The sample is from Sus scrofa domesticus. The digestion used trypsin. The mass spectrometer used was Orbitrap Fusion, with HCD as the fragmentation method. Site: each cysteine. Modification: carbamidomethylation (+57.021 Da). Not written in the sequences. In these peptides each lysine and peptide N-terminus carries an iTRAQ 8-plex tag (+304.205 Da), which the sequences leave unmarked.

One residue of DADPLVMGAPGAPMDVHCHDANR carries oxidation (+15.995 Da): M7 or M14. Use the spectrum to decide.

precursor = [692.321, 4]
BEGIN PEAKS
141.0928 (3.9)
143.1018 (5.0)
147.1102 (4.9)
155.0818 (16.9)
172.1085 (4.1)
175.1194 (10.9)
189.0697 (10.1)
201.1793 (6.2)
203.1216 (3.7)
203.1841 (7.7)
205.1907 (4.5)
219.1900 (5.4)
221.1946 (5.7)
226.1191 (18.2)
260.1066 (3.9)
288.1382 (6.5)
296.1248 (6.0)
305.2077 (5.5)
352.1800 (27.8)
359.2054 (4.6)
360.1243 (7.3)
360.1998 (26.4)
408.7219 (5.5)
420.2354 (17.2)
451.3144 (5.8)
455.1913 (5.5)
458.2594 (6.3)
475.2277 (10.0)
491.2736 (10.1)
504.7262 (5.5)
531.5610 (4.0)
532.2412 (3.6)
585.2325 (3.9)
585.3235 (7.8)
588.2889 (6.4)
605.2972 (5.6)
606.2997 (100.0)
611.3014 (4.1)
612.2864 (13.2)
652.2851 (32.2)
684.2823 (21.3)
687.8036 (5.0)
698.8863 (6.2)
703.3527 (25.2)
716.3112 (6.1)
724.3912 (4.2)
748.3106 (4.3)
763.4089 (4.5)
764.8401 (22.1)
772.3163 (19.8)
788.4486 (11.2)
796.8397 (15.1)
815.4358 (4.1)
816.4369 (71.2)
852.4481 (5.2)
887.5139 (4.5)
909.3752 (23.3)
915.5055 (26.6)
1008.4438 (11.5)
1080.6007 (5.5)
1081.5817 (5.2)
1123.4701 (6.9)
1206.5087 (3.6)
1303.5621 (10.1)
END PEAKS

The site is M14, that is, DADPLVMGAPGAPM(+15.99)DVHCHDANR. When tested against y11 2+ at 684.2823, y13 2+ at 748.3106 and y14 2+ at 796.8397, the placement at M14 holds and the placement at M7 does not.

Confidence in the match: confident
Annotation:
y1	175.12
y3	360.20
y4	475.23
y5	612.29
y6	772.32
y7	909.38
y7 2+	455.19
y8	1008.44
y8 2+	504.73
y9	1123.47
y11 2+	684.28
y13 2+	748.31
y14 2+	796.84
y14 3+	531.56
b1	420.24
b2	491.27
b3	606.30
b4	703.35
b5	816.44
b6	915.51
y10-CH4SO	1206.51
y11-CH4SO	1303.56
y11-CH4SO 2+	652.29
y13-CH4SO 2+	716.31
y14-CH4SO 2+	764.84
b3-H2O	588.29
a5	788.45
a6	887.51
int(PG)	155.08
int(MG)	189.07
int(GAP)	226.12
int(MGA)	260.11
int(VMG)	288.14
int(PM(+15.99)D)	360.12
int(PGAPM(+15.99)D)	585.23